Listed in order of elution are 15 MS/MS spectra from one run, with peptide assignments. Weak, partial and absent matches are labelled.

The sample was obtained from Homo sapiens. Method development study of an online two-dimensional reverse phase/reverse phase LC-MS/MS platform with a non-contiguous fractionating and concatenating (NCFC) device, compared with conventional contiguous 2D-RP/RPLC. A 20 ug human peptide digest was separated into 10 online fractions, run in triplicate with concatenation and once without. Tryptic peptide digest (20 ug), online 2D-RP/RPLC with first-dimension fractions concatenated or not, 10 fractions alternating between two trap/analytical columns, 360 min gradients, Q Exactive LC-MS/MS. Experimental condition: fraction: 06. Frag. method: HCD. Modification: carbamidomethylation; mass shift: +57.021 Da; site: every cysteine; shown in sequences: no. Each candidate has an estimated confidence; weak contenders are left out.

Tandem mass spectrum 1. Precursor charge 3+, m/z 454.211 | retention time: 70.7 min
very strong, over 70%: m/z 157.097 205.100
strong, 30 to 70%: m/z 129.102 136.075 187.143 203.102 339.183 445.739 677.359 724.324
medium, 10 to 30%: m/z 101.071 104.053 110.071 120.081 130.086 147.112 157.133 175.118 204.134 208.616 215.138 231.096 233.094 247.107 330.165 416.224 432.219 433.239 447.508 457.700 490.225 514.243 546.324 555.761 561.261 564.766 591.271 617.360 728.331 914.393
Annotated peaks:
- y1 +K, 147.112
- y2 +G, 204.134
- y5 +NGN(+0.98), 490.225
- y6 +T, 591.271
- y7 +H, 728.331
- y9 +DA, 914.393
- y9++, 457.700
- y10++ +I, 514.243
- y11++ +T, 564.766
- b2 +TM, 233.094
- y1-H2O, 129.102
- y1-NH3, 130.086
- y11-H2O++, 555.761
- a2, 205.100
- int TID, 330.165
- Imm-M, 104.053
- Imm-H, 110.071
Peptide candidates: {"TMTIDAHTNGN(+0.98)GK": "60%", "TMTIDAHTN(+0.98)GNGK": "35%"}
Precursor neutral mass: 1359.611 Da

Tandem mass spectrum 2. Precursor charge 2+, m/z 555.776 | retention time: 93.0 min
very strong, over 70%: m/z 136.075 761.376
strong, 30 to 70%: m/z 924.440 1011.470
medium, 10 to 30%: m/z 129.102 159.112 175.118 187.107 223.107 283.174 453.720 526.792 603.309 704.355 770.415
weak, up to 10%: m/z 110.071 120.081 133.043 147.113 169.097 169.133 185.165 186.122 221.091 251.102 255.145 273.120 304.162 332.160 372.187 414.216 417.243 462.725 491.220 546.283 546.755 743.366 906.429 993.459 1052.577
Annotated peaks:
- y1 +R, 175.118
- y2 +E, 304.162
- y3 +L, 417.243
- y4 +E, 546.283
- y5 +G, 603.309
- y6 +T, 704.355
- y7 +G, 761.376
- y8 +Y, 924.440
- y8++, 462.725
- y9 +S, 1011.470
- b2 +VS, 187.107
- y7-H2O, 743.366
- y7-H2O++, 372.187
- y8-H2O, 906.429
- y8-H2O++, 453.720
- y9-H2O, 993.459
- b2-H2O, 169.097
- b3-H2O, 332.160
- a2, 159.112
- int YG, 221.091
- int SY-CO, 223.107
- int SY, 251.102
- Imm-Y, 136.075
Peptide candidates: {"VSYGTGELER": "99%"}
Modifications: none
Monoisotopic mass: 1109.5353 Da
Bond coverage: 9 of 9
Precursor neutral mass: 1109.537 Da

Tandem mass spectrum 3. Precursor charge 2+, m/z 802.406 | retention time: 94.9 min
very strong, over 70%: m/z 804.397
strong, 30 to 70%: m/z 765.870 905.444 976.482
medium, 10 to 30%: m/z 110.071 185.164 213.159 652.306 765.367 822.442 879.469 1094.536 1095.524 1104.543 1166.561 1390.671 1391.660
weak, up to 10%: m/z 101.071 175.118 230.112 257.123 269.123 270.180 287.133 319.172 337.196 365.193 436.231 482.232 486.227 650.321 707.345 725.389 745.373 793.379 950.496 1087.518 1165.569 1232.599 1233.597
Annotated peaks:
- y1 +R, 175.118
- y3 +SG, 319.172
- y4 +Y, 482.232
- y6 +PA, 650.321
- y7 +G, 707.345
- y8 +P, 804.397
- y9 +T, 905.444
- y10 +A, 976.482
- y11 +Q, 1104.543
- y14 +GTQ(+0.98), 1391.660
- b2 +VI, 213.159
- b3 +G, 270.180
- y11-NH3, 1087.518
- a2, 185.164
- Imm-Q, 101.071
Peptide candidates: {"VIGTQ(+0.98)QATPGPAYSGR": "90%", "VIGTQQATPGPAYSGR at M+1": "5%"}
Modifications: deamidation on Q5
Monoisotopic mass: 1602.8002 Da
Bond coverage: 11 of 15
Precursor neutral mass: 1602.797 Da

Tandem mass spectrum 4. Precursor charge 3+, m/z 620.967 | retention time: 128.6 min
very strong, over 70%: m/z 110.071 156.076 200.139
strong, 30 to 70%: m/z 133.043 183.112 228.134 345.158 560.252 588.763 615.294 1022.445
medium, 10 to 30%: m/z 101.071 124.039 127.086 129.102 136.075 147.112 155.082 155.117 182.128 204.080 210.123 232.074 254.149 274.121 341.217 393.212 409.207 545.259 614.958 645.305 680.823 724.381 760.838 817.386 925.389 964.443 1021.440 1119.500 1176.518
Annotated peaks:
- y1 +H, 156.076
- y8, 925.389
- y9 +P, 1022.445
- y10 +P, 1119.500
- y10++, 560.252
- y11 +G, 1176.518
- y11++, 588.763
- y12++ +I, 645.305
- y13++ +A, 680.823
- y14++ +C, 760.838
- y15++ +I, 817.386
- y15+++, 545.259
- b2 +QV, 228.134
- b3 +I, 341.217
- b2-H2O, 210.123
- b7-H2O, 724.381
- a1, 101.071
- a2, 200.139
- p-H2O+++, 614.958
- p-NH3+++, 615.294
- int GP-CO, 127.086
- int GP, 155.082
- int CA-CO, 204.080
- int CA, 232.074
- int IC, 274.121
- int ICA, 345.158
- Imm-H, 110.071
- Imm-C(cam), 133.043
Peptide candidates: {"QVICAIGPPSHCGSLQH": "99%"}
Modifications: only the fixed ones
Monoisotopic mass: 1859.8771 Da
Bond coverage: 9 of 16
Precursor neutral mass: 1859.879 Da

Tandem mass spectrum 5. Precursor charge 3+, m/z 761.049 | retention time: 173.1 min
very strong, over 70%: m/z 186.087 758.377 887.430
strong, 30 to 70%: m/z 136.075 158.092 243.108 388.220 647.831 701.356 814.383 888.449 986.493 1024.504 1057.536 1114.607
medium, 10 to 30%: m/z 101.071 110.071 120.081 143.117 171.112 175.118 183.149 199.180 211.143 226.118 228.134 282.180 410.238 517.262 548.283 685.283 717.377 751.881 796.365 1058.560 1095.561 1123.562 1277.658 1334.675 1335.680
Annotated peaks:
- y1 +R, 175.118
- y6, 701.356
- y7 +G, 758.377
- y8 +E, 887.430
- y9 +V, 986.493
- y10 +A, 1057.536
- b8, 814.383
- b10 +PL, 1024.504
- b11 +A, 1095.561
- b11++, 548.283
- b13++ +QA, 647.831
- y1-NH3, 158.092
- b8-H2O, 796.365
- int AV-CO, 143.117
- int AV, 171.112
- int PL-CO, 183.149
- int QG, 186.087
- int PL, 211.143
- int PLA, 282.180
- int PLAQ, 410.238
- Imm-Q, 101.071
- Imm-H, 110.071
- Imm-F, 120.081
Peptide candidates: {"HATAFQGTPLAQAVEGPSENVR at M+1": "90%"}
Modifications: none
Monoisotopic mass: 2279.1295 Da
Bond coverage: 9 of 21
Precursor neutral mass: 2280.125 Da (M+1 peak)

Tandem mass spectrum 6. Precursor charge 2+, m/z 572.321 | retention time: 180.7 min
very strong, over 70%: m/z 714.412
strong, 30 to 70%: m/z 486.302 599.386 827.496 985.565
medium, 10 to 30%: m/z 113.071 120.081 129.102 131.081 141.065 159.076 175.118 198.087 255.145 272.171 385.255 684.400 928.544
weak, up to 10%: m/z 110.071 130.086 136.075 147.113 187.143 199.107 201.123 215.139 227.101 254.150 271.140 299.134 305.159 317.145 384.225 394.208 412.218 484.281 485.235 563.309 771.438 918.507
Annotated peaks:
- y1 +R, 175.118
- y2 +P, 272.171
- y3 +L, 385.255
- y4 +T, 486.302
- y5 +L, 599.386
- y6 +D, 714.412
- y7 +L, 827.496
- y8 +T, 928.544
- y9 +G, 985.565
- b2 +GT, 159.076
- b4 +GT, 317.145
- y2-NH3, 255.145
- y9-H2O++, 484.281
- b2-H2O, 141.065
- b3-H2O, 198.087
- b4-H2O, 299.134
- b5-H2O, 412.218
- a2, 131.081
- p-H2O++, 563.309
- int TL-CO, 187.143
- int TL, 215.139
Peptide candidates: {"GTGTLDLTLPR": "99%"}
Modifications: none
Monoisotopic mass: 1142.6295 Da
Bond coverage: 9 of 10
Precursor neutral mass: 1142.627 Da

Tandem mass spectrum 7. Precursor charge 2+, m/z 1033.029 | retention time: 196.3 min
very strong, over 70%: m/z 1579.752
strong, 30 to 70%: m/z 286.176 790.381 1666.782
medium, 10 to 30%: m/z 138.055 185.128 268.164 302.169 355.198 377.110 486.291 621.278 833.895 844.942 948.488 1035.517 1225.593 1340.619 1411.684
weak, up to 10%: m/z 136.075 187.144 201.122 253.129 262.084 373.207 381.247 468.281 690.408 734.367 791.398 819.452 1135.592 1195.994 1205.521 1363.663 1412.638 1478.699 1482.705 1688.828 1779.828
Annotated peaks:
- y6, 690.408
- y7 +E, 819.452
- y8 +E, 948.488
- y10 +NY, 1225.593
- y11 +D, 1340.619
- y12 +A, 1411.684
- y13 +A, 1482.705
- y14 +P, 1579.752
- y14++, 790.381
- y15 +S, 1666.782
- y15++, 833.895
- b2 +IA, 185.128
- b3 +T, 286.176
- b5 +IS, 486.291
- b3-H2O, 268.164
- b4-H2O, 381.247
- b5-H2O, 468.281
- int IS, 201.122
- int TIS, 302.169
- int ATIS, 373.207
- Imm-Y, 136.075
Peptide candidates: {"IATISPAADNYEETLSTLR": "99%"}
Modifications: none
Monoisotopic mass: 2064.0375 Da
Bond coverage: 11 of 18
Precursor neutral mass: 2064.043 Da

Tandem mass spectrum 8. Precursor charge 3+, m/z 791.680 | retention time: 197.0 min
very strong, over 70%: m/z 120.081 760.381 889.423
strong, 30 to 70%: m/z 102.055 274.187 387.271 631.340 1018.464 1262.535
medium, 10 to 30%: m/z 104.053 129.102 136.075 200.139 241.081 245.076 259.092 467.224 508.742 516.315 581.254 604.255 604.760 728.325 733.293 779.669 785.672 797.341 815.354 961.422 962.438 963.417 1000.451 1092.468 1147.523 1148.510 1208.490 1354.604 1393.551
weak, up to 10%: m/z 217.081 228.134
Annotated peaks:
- y2 +RV, 274.187
- y3 +I, 387.271
- y4 +E, 516.315
- y5 +D, 631.340
- y6 +E, 760.381
- y7 +E, 889.423
- y8 +E, 1018.464
- y10 +DE, 1262.535
- y8-H2O, 1000.451
- b5-NH3, 581.254
- b6-NH3, 728.325
- b7-NH3, 815.354
- b10-NH3, 1208.490
- b10-H2O++, 604.255
- b12-H2O++, 733.293
- p-NH3+++, 785.672
- int DE-CO, 217.081
- int EE-H2O, 241.081
- int DE, 245.076
- int EE, 259.092
- Imm-E, 102.055
- Imm-M, 104.053
- Imm-F, 120.081
- b10-H2O++ 13C, 604.760
Peptide candidates: {"QPDKEFSFMDEEEEDEIRV at M+1": "90%"}
Modifications: none
Monoisotopic mass: 2371.0162 Da
Bond coverage: 8 of 18
Precursor neutral mass: 2372.018 Da (M+1 peak)

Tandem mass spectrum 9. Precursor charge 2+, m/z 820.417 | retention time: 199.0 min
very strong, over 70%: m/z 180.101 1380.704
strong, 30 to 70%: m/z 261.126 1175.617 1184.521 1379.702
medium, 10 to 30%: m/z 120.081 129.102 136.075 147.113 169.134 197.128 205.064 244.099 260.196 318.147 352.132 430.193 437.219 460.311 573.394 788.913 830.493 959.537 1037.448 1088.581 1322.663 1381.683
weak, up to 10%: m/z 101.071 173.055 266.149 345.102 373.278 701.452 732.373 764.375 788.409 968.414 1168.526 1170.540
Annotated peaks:
- y1 +K, 147.113
- y2 +L, 260.196
- y3 +I, 373.278
- y4 +S, 460.311
- y5 +L, 573.394
- y6 +Q, 701.452
- y7 +E, 830.493
- y8 +E, 959.537
- y9 +E, 1088.581
- y10 +S, 1175.617
- y12 +GF, 1379.702
- b2 +IM(+15.99), 261.126
- b3 +G, 318.147
- y1-H2O, 129.102
- b2-CH4SO, 197.128
- p-CH4SO++, 788.409
- int M(+15.99)G, 205.064
- int M(+15.99)GF, 352.132
- Imm-Q, 101.071
- Imm-F, 120.081
- p-CH4SO++ 13C, 788.913
- y12 13C, 1380.704
Peptide candidates: {"IM(+15.99)GFSEEEQLSILK": "99%"}
Modifications: oxidation on M2
Monoisotopic mass: 1638.8175 Da
Bond coverage: 12 of 13
Precursor neutral mass: 1638.819 Da

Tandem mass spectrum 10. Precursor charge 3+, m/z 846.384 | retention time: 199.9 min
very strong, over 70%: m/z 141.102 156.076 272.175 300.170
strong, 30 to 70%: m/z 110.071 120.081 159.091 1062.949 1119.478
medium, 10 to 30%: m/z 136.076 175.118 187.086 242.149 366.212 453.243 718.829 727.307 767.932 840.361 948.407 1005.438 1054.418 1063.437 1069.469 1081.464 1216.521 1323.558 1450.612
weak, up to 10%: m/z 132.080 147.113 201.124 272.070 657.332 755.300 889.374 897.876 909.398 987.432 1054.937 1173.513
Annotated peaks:
- y1 +H, 156.076
- y3 +PL, 366.212
- y4 +S, 453.243
- y6 +GF, 657.332
- y10, 1081.464
- y12 +NQ, 1323.558
- y13++ +L, 718.829
- y16++ +END, 897.876
- y17++ +T, 948.407
- y18++ +N, 1005.438
- y19++ +D, 1062.949
- y20++ +L, 1119.478
- b2 +LW, 300.170
- y16-NH3++, 889.374
- y19-NH3++, 1054.418
- a2, 272.175
- Imm-H, 110.071
- Imm-F, 120.081
- Imm-W, 159.091
Peptide candidates: {"LWLDNTENDLNQGDDHGFSPLH": "99%"}
Modifications: none
Monoisotopic mass: 2536.1255 Da
Bond coverage: 12 of 21
Precursor neutral mass: 2536.130 Da

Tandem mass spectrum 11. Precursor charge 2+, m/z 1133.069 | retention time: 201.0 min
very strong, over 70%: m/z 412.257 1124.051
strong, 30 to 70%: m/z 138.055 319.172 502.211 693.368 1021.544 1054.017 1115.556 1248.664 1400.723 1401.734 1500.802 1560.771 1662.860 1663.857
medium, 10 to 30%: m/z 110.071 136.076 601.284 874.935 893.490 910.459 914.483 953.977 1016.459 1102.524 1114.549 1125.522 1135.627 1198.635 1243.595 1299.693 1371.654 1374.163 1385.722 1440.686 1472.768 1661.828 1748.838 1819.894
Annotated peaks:
- y3 +GSR, 319.172
- y6 +FNI, 693.368
- y8 +SI, 893.490
- y9 +Q, 1021.544
- y11 +NL, 1248.664
- y12 +H, 1385.722
- y13 +S, 1472.768
- b11, 1016.459
- b13 +NL, 1243.595
- b14 +Q, 1371.654
- b15-H2O, 1440.686
- p-NH3++, 1124.051
- Imm-H, 110.071
Peptide candidates: {"SALSSASTSSHNLQSIFNIGSR at M+1": "90%"}
Modifications: none
Monoisotopic mass: 2263.1193 Da
Bond coverage: 7 of 21
Precursor neutral mass: 2264.123 Da (M+1 peak)

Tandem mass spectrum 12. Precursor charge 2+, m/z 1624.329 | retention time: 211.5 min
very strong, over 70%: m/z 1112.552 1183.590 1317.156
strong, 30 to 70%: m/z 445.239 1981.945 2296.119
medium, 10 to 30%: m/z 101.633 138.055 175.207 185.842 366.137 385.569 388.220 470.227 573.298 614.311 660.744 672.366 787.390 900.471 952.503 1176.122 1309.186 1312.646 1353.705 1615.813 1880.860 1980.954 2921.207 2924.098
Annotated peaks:
- y4, 388.220
- y5 +G, 445.239
- y6 +Q, 573.298
- y7 +V, 672.366
- y8 +D, 787.390
- y9 +I, 900.471
- y11 +PD, 1112.552
- y12 +A, 1183.590
- y20, 1980.954
- y27++, 1317.156
- b7, 614.311
- b10 +PQI, 952.503
- y20 13C, 1981.945
Peptide candidates: {"IGVDASAPQIGGSITGPSVEVQAPDIDVQGPGSK at M+1": "80%", "IGVDASAPQIGGSITGPSVEVQ(+0.98)APDIDVQGPGSK": "10%"}
Precursor neutral mass: 3246.643 Da (M+1 peak)

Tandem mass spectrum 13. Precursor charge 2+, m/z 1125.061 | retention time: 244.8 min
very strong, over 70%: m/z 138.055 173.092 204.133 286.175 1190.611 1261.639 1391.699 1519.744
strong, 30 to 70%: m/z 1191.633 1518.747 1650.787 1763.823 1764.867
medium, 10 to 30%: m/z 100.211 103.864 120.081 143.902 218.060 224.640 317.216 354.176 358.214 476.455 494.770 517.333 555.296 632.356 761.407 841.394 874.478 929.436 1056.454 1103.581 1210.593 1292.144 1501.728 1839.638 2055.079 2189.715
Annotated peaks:
- y2 +GK, 204.133
- y3 +L, 317.216
- y5 +SL, 517.333
- y6 +D, 632.356
- y7 +E, 761.407
- y8 +L, 874.478
- y10 +TQ, 1103.581
- y11 +S, 1190.611
- y12 +A, 1261.639
- y14 +QE, 1518.747
- y16 +NM, 1763.823
- b2 +TA, 173.092
- b3 +L, 286.175
- y14-NH3, 1501.728
- b8-NH3, 841.394
- y14 13C, 1519.744
Peptide candidates: {"TALAQNMQEASTQLEDSLLGK at M+1": "90%"}
Modifications: none
Monoisotopic mass: 2247.1053 Da
Bond coverage: 13 of 20
Precursor neutral mass: 2248.107 Da (M+1 peak)

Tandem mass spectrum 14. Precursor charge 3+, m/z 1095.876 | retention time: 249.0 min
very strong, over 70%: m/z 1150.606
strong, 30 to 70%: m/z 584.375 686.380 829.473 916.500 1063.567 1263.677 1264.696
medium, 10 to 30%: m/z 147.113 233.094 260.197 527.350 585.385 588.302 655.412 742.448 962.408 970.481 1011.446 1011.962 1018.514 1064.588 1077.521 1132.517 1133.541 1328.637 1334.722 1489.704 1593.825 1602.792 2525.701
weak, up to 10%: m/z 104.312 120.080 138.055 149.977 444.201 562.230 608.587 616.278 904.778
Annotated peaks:
- y1 +K, 147.113
- y2 +L, 260.197
- y5 +PGL, 527.350
- y6 +G, 584.375
- y7 +A, 655.412
- y8 +S, 742.448
- y9 +S, 829.473
- y10 +S, 916.500
- y11 +F, 1063.567
- y12 +S, 1150.606
- y13 +L, 1263.677
- y14 +A, 1334.722
- b12, 962.408
- b14 +GL, 1132.517
- b16-H2O, 1328.637
- int TM, 233.094
- Imm-F, 120.080
Peptide candidates: {"NSTGGSSSGGGIGLTLGGTMGSNALSFSSSAGPGLLK at M+1": "85%", "NSTGGSSSGGGIGLTLGGTMGSN(+0.98)ALSFSSSAGPGLLK": "5%"}
Modifications: none
Monoisotopic mass: 3283.5990 Da
Bond coverage: 14 of 36
Precursor neutral mass: 3284.606 Da (M+1 peak)

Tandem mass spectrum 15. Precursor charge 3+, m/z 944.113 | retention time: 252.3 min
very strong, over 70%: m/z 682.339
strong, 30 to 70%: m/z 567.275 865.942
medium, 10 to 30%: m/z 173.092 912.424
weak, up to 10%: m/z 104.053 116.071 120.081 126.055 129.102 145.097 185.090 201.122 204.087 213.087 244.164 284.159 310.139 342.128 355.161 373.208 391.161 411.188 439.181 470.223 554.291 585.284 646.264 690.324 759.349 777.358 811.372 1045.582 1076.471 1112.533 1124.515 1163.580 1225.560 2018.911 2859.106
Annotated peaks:
- y1 +P, 116.071
- y2 +K, 244.164
- y3 +E, 373.208
- y5 +PD, 585.284
- y6 +P, 682.339
- y7 +E, 811.372
- y8 +T, 912.424
- y10 +SL, 1112.533
- b2 +TA, 173.092
- b4 +MS, 391.161
- b7 +SWL, 777.358
- b19, 2018.911
- y4-H2O, 470.223
- y5-H2O, 567.275
- b6-H2O, 646.264
- b7-H2O, 759.349
- a2, 145.097
- int PD-CO, 185.090
- int LS, 201.122
- int PD, 213.087
- int PPD, 310.139
- int PDE, 342.128
- int EPPD, 439.181
- Imm-M, 104.053
- Imm-F, 120.081
Peptide candidates: {"TAMSSWLSTFTTSTSQSLTEPPDEKP at M+1": "90%"}
Modifications: none
Monoisotopic mass: 2828.3062 Da
Bond coverage: 11 of 25
Precursor neutral mass: 2829.317 Da (M+1 peak)